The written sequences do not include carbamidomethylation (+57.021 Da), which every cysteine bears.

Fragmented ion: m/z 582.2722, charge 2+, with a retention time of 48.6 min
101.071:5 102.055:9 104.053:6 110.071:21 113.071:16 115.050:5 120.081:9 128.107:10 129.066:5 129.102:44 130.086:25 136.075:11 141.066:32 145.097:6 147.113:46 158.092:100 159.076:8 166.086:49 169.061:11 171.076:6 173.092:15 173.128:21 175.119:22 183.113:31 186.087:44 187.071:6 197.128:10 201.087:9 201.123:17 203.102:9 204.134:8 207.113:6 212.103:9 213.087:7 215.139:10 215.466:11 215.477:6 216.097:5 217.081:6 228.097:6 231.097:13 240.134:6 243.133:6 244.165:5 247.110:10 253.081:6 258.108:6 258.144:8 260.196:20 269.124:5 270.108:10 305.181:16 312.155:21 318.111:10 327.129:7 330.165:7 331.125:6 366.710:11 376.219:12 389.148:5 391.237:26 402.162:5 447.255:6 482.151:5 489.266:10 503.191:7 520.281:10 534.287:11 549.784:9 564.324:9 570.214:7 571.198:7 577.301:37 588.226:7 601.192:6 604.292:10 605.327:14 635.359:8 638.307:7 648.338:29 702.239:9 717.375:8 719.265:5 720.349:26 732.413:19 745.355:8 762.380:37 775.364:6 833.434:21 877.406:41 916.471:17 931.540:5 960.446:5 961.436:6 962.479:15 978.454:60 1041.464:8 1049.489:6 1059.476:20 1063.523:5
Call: NATDNAGEMIK [0.99]
Modified residues: none
Backbone bonds with an ion: 10 of 10
Observed mass: 1162.530 Da
Fragment assignments:
mz,ion
158.092,a2
978.454,y9
147.113,y1
186.087,b2
129.102,y1-H2O
877.406,y8
577.301,y5
762.380,y7
648.338,y6
391.237,y3
130.086,y1-NH3
260.196,y2
169.061,b2-NH3
270.108,b3-NH3
318.111,int(GEM)
520.281,y4
102.055,immonium E
745.355,y7-NH3
570.214,b6-NH3
961.436,y9-NH3
258.108,int(AGE)
104.053,immonium M
1049.489,y10
331.125,int(TDN)
389.148,int(AGEM)
269.124,b3-H2O
960.446,y9-H2O
402.162,b4

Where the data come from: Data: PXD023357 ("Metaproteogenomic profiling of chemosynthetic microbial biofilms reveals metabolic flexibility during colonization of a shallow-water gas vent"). Conditions of this sample: organism: microbial mat metagenome (Epsilon- and Gammaproteobacteria); material: filamentous microbial biofilm; setting: shallow-water marine gas vent, about 3 m depth; extract: total protein, Laemmli buffer and urea, in-gel trypsin digest; method: label-free nanoLC-MS/MS, C18, Q Exactive HF, data-dependent acquisition. Protease used: trypsin.